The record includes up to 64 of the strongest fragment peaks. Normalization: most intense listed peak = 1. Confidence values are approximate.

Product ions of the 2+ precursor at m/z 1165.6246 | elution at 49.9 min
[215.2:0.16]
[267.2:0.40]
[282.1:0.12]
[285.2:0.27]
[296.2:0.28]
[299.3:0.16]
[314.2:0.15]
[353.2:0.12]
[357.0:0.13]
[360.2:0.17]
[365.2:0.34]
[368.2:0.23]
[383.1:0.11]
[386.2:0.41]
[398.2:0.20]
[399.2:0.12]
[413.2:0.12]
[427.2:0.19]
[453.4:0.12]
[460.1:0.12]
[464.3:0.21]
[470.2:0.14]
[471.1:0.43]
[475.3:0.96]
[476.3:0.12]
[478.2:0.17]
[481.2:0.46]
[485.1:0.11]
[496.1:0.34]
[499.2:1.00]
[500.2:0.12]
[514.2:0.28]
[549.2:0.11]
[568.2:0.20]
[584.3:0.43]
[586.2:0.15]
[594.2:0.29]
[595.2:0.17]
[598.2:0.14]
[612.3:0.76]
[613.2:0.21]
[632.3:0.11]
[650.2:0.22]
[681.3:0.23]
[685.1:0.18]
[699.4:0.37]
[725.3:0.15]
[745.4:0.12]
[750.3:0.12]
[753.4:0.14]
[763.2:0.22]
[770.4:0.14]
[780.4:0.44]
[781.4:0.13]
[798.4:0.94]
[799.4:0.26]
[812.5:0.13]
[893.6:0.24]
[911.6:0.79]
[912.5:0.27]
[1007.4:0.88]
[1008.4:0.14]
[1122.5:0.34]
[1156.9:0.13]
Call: GKVTIISVIPSIDTGVC[+57.0215]DAQTR (confident)
Mass error: +1.5 ppm
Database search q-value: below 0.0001
Protein match: Thiol peroxidase (tpx, P80864)
Location: 44-65
Species: Bacillus subtilis
Residues the ladder does not order: G1-V3, P10-I12, T14-V16, C17-D18, A19-R22
Identified fragments:
- b3-18, 267.2
- b3, 285.2
- b4-18, 368.2
- b4, 386.2
- y4, 475.3
- y4 M+1, 476.3
- b5-18, 481.2
- b5, 499.2
- b5 M+1, 500.2
- b6, 612.3
- b6 M+1, 613.2
- b7-18, 681.3
- b7, 699.4
- y6, 750.3
- b8-18, 780.4
- b8, 798.4
- b8 M+1, 799.4
- b9-18, 893.6
- b9, 911.6
- b9 M+1, 912.5
- y9, 1007.4
- y9 M+1, 1008.4
- y10, 1122.5

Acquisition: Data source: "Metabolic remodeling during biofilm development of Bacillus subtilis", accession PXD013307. The sample was obtained from Bacillus subtilis subsp. subtilis NCIB 3610 = ATCC 6051 = DSM 10. Conditions of this sample: strain: NCIB 3610; material: pellicle biofilm cells; time: 28 h. Proteins were cut into peptides with trypsin. For these spectra the fragmentation method was HCD. Fragment masses are of low resolution, good to about 0.5 m/z.